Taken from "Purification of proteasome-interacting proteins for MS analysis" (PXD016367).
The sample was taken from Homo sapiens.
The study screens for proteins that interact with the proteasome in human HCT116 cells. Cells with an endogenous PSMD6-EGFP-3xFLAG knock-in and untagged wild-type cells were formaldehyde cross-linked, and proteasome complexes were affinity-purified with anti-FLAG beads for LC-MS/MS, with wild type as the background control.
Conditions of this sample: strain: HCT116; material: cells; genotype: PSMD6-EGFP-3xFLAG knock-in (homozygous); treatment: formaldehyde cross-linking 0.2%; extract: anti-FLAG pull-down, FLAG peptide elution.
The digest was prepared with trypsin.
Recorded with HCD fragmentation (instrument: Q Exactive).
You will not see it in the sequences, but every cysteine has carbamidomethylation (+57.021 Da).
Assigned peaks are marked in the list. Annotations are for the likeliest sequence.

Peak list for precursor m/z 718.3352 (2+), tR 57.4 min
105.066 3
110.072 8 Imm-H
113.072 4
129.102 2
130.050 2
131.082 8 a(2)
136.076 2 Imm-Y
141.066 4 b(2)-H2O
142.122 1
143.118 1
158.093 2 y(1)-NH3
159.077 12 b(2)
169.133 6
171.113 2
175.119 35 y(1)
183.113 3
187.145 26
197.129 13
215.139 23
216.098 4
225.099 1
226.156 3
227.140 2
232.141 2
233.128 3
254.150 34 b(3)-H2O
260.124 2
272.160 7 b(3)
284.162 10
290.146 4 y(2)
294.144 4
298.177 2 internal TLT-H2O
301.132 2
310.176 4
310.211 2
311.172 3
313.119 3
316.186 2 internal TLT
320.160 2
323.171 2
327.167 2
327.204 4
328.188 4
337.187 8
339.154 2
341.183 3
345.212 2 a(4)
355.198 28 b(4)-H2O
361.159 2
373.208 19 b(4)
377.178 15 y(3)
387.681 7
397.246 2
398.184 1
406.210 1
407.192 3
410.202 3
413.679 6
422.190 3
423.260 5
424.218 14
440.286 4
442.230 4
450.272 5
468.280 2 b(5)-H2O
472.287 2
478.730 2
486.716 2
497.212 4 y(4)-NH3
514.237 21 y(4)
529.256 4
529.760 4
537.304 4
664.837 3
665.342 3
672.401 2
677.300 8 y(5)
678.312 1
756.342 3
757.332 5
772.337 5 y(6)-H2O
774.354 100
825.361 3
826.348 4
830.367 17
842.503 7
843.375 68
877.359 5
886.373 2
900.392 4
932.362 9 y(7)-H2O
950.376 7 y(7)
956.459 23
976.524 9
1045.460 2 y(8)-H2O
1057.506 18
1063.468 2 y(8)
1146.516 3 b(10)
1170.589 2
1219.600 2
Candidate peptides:
  GTLTLCP(+15.99)YHSDR (35%)
  something unlisted (65%)
Observed mass: 1434.656 Da